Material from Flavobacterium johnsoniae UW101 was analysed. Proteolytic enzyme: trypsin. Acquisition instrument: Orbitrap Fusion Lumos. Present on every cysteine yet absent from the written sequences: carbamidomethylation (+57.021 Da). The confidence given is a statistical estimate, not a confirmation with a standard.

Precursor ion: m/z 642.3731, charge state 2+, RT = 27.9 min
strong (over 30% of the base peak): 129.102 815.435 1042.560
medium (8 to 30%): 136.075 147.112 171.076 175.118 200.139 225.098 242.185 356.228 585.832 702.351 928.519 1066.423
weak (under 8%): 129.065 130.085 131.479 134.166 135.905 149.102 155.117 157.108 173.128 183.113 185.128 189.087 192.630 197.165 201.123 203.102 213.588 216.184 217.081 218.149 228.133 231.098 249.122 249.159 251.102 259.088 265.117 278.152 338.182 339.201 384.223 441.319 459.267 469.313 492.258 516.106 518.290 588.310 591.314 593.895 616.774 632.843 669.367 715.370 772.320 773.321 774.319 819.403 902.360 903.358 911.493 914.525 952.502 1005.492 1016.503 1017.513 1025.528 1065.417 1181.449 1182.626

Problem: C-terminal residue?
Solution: R, that is, arginine.

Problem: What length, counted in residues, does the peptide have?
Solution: Its length is 11 residues.

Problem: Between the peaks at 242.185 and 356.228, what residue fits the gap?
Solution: Gap: 114.043 | Match: asparagine (N) | Residue mass: 114.043

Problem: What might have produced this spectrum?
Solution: LKNILNENAVR - near certain, 99%

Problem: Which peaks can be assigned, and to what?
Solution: 175.12: y(1), 459.27: y(4), 588.31: y(5), 702.35: y(6), 815.44: y(7), 928.52: y(8), 1042.56: y(9), 585.83: y(10)^2, 242.19: b(2), 356.23: b(3), 469.31: b(4), 157.11: y(1)-18, 911.49: y(8)-17, 1025.53: y(9)-17, 339.20: b(3)-17, 441.32: a(4), 200.14: internal NI-28, 228.13: internal NI

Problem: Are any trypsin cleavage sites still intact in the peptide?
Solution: 1 in total, after K2.

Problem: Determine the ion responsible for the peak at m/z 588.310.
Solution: The peak at m/z 588.310 is the ion y(5), which here means the last 5 residues (ENAVR), charge 1+.

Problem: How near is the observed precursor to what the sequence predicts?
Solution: Calculated m/z: 642.3751; error: -3.2 ppm.

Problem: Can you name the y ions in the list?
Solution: y1, y4, y5, y6, y7, y8, y9 and y10.